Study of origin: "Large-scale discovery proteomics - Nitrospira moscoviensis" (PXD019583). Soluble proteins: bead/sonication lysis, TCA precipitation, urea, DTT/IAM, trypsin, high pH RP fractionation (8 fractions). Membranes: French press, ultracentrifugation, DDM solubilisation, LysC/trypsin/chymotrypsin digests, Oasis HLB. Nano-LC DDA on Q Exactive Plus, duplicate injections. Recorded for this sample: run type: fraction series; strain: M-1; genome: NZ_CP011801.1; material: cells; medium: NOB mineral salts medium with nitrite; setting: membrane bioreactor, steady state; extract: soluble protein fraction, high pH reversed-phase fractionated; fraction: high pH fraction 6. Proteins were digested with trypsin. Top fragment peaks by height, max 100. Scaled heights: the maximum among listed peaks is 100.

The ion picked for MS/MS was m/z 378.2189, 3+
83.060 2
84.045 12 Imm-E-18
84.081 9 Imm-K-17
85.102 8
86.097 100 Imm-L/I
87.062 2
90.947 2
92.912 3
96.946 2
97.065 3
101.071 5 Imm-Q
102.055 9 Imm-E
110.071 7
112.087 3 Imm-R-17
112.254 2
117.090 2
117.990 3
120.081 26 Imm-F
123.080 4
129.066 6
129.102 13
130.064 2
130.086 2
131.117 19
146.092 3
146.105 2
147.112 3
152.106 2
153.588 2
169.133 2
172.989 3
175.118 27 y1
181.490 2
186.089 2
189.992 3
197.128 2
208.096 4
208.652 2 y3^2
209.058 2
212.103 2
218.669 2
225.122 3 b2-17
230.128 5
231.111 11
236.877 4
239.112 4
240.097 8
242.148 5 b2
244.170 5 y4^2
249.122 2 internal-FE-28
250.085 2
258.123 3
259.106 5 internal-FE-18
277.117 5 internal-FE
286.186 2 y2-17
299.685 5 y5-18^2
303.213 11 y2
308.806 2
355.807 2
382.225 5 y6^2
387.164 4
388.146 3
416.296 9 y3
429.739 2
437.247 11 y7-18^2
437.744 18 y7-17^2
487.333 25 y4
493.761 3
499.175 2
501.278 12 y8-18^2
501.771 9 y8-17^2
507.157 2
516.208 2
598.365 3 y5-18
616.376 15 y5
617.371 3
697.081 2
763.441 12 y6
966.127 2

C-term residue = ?
R (arginine).

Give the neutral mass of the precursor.
M = (m/z − 1.00728) × 3 = 1131.635 Da.

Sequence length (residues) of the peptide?
Peptide length = 9 residues.

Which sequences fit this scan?
LQQFEALKR (0.99)

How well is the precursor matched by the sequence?
The m/z should be 378.2206 in theory, so the error is -4.6 ppm.